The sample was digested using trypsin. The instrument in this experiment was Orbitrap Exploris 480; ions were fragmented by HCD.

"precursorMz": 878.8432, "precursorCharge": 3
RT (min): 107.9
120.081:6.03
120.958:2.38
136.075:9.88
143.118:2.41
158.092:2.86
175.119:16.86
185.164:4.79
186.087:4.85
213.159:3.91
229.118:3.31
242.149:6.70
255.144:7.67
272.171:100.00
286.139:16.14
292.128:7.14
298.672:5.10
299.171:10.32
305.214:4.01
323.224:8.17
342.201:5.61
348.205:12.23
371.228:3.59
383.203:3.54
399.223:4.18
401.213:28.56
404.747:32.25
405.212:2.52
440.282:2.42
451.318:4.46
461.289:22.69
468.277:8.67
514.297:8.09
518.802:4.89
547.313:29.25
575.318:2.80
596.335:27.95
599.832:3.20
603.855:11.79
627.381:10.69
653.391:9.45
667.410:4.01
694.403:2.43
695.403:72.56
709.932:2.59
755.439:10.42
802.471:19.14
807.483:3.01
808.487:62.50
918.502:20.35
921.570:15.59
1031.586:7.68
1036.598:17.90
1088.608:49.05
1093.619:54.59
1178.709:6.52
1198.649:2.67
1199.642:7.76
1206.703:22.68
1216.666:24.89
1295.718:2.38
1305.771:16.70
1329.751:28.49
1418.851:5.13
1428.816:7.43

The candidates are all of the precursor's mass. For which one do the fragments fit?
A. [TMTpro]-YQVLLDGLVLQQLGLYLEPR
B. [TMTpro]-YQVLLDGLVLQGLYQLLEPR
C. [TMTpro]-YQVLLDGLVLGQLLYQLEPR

B

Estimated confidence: 0.99
Explained peaks:
175.119  y1
272.171  y2
401.213  y3
514.297  y4
627.381  y5
755.439  y6
918.502  y7
1031.586  y8
1088.608  y9
1216.666  y10
1329.751  y11
1428.816  y12
468.277  b1
596.335  b2
695.403  b3
808.487  b4
921.570  b5
1036.598  b6
1093.619  b7
1206.703  b8
1305.771  b9
1418.851  b10
158.092  y1-NH3
255.144  y2-NH3
383.203  y3-H2O
1198.649  y10-H2O
1199.642  y10-NH3
599.832  y10-H2O²⁺
440.282  a1
667.410  a3
1178.709  a8
185.164  internal-VL-CO
186.087  internal-QG
213.159  internal-VL
229.118  internal-LD
242.149  internal-LQ
286.139  internal-LDG
292.128  internal-YQ
299.171  internal-LQG
342.201  internal-LLD
399.223  internal-LLDG
405.212  internal-LYQ
136.075  Imm-Y
305.214  tag ion